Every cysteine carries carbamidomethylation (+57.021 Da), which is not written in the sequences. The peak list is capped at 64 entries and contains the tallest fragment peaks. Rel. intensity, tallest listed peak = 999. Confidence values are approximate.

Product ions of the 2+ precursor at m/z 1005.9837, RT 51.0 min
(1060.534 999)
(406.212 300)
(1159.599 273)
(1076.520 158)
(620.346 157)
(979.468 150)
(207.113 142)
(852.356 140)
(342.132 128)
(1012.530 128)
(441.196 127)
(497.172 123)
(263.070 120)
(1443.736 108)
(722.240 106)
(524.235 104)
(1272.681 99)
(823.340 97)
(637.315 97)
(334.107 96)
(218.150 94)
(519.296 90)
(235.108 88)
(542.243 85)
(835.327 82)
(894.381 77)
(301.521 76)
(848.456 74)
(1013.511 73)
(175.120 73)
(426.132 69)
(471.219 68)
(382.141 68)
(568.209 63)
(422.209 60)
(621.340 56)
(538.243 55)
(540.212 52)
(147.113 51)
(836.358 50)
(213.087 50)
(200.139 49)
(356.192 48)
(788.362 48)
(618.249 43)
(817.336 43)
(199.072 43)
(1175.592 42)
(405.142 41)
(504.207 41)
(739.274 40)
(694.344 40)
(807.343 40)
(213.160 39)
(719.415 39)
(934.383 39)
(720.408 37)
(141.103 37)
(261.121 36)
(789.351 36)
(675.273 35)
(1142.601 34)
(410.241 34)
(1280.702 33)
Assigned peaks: 147.113 [y1]; 218.150 [y2]; 406.212 [y4]; 519.296 [y5]; 620.346 [y6]; 719.415 [y7]; 848.456 [y8]; 1060.534 [y10]; 1159.599 [y11]; 1272.681 [y12]; 1443.736 [y14]; 235.108 [b2]; 382.141 [b3]; 497.172 [b4]; 568.209 [b5]; 739.274 [b7]; 852.356 [b8]; 200.139 [y2-18]; 504.207 [b5-64]; 675.273 [b7-64]; 722.240 [b7-17]; 788.362 [b8-64]; 835.327 [b8-17]; 934.383 [b9-17]; 207.113 [a2]; 540.212 [a5]; 213.087 [int(PD)]; 213.160 [int(LV)]; 263.070 [int(M[Oxidation]D)]; 334.107 [int(M[Oxidation]DA)]; 342.132 [int(PDE)]; 356.192 [int(AGNL)]; 426.132 [int(YM[Oxidation]D)]; 441.196 [int(VPDE)]; 542.243 [int(PDEVT)]
Candidates, best first:
#1 AYM[Oxidation]DAGNLVPDEVTIGMAK, 0.99
Monoisotopic mass: 2009.9438 Da
Explained intensity: 69%
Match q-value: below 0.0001
Taxon: Streptomyces peucetius
Neutral mass: 2009.953 Da

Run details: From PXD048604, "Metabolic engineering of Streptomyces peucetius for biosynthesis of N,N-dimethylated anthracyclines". Organism: Streptomyces peucetius subsp. caesius. Digestion protease: trypsin. Instrument: Q Exactive HF (fragmentation by HCD).